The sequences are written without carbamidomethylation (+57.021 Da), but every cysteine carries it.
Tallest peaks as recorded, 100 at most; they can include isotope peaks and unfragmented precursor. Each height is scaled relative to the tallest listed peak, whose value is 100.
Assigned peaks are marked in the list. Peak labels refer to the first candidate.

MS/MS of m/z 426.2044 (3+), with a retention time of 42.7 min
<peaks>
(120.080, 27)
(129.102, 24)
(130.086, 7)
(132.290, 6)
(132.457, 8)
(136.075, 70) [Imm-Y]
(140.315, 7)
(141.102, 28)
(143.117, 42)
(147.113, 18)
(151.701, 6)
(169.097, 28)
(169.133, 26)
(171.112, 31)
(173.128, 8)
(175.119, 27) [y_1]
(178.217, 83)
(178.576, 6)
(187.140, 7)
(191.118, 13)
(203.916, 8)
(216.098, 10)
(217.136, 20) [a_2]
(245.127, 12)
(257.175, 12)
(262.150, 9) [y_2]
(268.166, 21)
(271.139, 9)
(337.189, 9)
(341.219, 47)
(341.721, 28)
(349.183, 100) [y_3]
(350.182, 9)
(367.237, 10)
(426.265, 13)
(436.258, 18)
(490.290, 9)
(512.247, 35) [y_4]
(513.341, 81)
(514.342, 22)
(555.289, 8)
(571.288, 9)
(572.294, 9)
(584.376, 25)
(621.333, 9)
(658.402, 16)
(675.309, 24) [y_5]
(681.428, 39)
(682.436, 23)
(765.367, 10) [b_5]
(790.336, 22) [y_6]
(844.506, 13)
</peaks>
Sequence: LMK[+114.0429]DYYSSR
P(correct): 99%
Modified residues: a diglycine remnant of ubiquitin on K3
Chemical formula: C55H85N15O18S
Calculated mass: 1275.5918 Da
Precursor mass error: -0.3 ppm
Share of listed intensity explained: 27%
Bonds covered: 6 of 8
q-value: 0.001
Protein: Protein CMSS1 (CMSS1, Q9BQ75)
Species: Homo sapiens

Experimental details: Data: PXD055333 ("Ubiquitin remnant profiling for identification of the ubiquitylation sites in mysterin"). The sample was prepared from Homo sapiens. Sample conditions: strain: HEK293T; material: cells; genotype: mysterin RING finger and ATPase mutant (H4014N/K2426A/K2775A) overexpression; extract: K-ε-GG ubiquitin remnant peptide enrichment. The digestion used trypsin. Spectra from Orbitrap Fusion Lumos, fragmentation method HCD.